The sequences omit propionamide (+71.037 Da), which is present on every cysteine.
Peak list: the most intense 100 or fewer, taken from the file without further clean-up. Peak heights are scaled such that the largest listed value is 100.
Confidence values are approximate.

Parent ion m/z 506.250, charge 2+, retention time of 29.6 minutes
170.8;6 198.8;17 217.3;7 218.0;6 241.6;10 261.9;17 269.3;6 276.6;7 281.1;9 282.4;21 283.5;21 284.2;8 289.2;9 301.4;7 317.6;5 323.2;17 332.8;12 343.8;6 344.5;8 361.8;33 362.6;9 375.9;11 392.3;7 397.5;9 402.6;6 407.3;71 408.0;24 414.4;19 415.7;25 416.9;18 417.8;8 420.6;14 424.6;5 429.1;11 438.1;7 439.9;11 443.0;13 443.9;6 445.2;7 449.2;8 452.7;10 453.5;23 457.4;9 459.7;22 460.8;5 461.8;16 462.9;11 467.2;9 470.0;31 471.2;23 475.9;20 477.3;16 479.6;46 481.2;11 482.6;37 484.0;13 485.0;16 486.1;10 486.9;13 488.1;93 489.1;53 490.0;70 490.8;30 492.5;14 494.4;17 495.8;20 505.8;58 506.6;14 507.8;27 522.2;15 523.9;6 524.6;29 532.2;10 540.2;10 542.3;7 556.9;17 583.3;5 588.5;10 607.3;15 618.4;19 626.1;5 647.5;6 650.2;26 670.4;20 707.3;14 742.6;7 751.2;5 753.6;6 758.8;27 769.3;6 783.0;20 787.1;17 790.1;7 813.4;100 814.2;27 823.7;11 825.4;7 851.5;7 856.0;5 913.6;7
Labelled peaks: 407.3 [y3 or y6 2+] | 490.0 [b4] | 522.2 [y4] | 650.2 [y5] | 813.4 [y6] | 814.2 [y6 M+1]
Likeliest peptide: VVYQDMTR, probability 0.90
Elemental formula: C43H70N12O14S; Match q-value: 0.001; Protein: 2,3-bisphosphoglycerate-independent phosphoglycerate mutase (gpmI, A0ABQ0EA53); Protein's organism: Desulfovibrio falkowii; Neutral mass: 1010.485 Da; Residues the ladder does not order: D5-R8

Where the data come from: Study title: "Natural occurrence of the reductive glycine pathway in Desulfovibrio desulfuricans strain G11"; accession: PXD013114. Sample origin: Desulfovibrio falkowii. Recorded for this sample: strain: G11 (DSM 7057); material: cells; medium: heterotrophic (acetate/H2/CO2/sulphate); time: late exponential phase. Peptides were generated by digestion with trypsin. Spectra were recorded on LTQ Orbitrap using CID fragmentation. Fragment m/z values are accurate only to about 0.5.